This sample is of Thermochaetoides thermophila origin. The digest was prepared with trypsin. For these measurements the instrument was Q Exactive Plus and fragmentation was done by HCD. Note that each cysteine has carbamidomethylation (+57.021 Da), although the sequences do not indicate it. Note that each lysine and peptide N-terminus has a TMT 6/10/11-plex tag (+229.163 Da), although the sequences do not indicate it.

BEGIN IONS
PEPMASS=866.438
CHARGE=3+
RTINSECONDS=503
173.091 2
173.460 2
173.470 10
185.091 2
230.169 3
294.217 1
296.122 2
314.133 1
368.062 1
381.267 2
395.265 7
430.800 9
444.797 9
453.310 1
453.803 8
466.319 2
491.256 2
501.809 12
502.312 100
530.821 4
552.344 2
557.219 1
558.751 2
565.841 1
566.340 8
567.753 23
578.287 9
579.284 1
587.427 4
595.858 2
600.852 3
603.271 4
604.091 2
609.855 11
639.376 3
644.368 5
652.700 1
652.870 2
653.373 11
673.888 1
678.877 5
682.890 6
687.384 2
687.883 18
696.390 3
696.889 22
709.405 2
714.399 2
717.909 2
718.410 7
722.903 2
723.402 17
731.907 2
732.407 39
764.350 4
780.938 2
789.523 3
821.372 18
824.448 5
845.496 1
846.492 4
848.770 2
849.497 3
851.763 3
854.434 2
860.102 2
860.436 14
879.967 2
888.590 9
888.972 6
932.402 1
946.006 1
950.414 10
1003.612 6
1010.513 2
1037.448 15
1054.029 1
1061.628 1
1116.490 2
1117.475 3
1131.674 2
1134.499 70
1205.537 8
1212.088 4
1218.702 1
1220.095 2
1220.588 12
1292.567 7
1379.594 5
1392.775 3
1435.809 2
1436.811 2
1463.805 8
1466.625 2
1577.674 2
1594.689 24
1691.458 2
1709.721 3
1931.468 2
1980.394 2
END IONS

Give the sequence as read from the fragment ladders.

For precursor m/z 866.438 and charge 3+: neutral mass 2596.292 Da.

y series read C-terminus first; origin at water plus a proton (19.018):
y? 491.256: +472.238 = an unassigned stretch
y? 578.287: +87.031 = S
y? 764.350: +186.063 = tentatively W, or A + D, or E + G, order unknown
y? 821.372: +57.022 = G
y? 950.414: +129.042 = E
y? 1037.448: +87.034 = S
y? 1134.499: +97.051 = P
y? 1205.537: +71.038 = A
y? 1292.567: +87.030 = S
y? 1379.594: +87.027 = S
y? 1466.625: +87.031 = S
y? 1594.689: +128.064 = tentatively Q, or A + G, order unknown
y? 1709.721: +115.032 = maybe D
Whole peptide (MH+) minus the last y ion: 887.58 = an unassigned stretch

The b series is read from the N-terminus and starts from a proton (1.007):
b1 587.427: +586.420 = K(+229.16) with the terminal +229.16
b3 789.523: +202.096 = tentatively A + M, or T + T, order unknown
b4 888.590: +99.067 = V
b5 1003.612: +115.022 = maybe D
b? 1131.674: +128.062 = tentatively Q, or A + G, order unknown
b? 1218.702: +87.028 = S
b? 1392.775: +174.073 = maybe S + S
b? 1463.805: +71.030 = A

Reading, N- to C-terminus: K[202.096]V[115.022][128.062]SSSAPSEG[186.063]S[472.238] (unresolved stretches are given as masses).

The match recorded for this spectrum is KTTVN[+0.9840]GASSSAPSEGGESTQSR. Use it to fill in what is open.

The gap of 202.096 is TT, calculated 202.095.
The gap of 115.022 is N[+0.9840], calculated 115.027.
The gap of 128.062 is GA, calculated 128.059.
The gap of 186.063 is GE, calculated 186.064.
The gap of 472.238 is TQSR, calculated 472.239.
The peptide's calculated mass is 2596.298 Da.

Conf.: 0.99
Peak identities: PS internal 185.091 | cleaved tag 230.169 | b1++ 294.217 | PSE-H2O internal 296.122 | PSE internal 314.133 | b3++ 395.265 | b4++ 444.797 | y4+ 491.256 | b5++ 502.312 | b6++ 530.821 | PSEGGE internal 557.219 | y11-H2O++ 558.751 | b7++ 566.340 | y11++ 567.753 | y5+ 578.287 | b1+ 587.427 | b8-H2O++ 600.852 | y12++ 603.271 | b8++ 609.855 | b9-H2O++ 644.368 | b9++ 653.373 | b10-H2O++ 687.883 | b10++ 696.889 | b11-H2O++ 723.402 | b11++ 732.407 | y7+ 764.350 | b12++ 780.938 | b3+ 789.523 | y8+ 821.372 | b13++ 824.448 | precursor-H2O+++ 860.436 | b14-H2O++ 879.967 | b4+ 888.590 | b14++ 888.972 | y9-H2O+ 932.402 | y9+ 950.414 | b5+ 1003.612 | b17++ 1010.513 | y10+ 1037.448 | b18++ 1054.029 | y11-H2O+ 1116.490 | y11-NH3+ 1117.475 | b7+ 1131.674 | y11+ 1134.499 | y12+ 1205.537 | b21++ 1212.088 | b8+ 1218.702 | y13+ 1292.567 | y14+ 1379.594 | b10+ 1392.775 | a11+ 1435.809 | a11+ 13C 1436.811 | b11+ 1463.805 | y15+ 1466.625 | y17-NH3+ 1577.674 | y17+ 1594.689 | y18+ 1709.721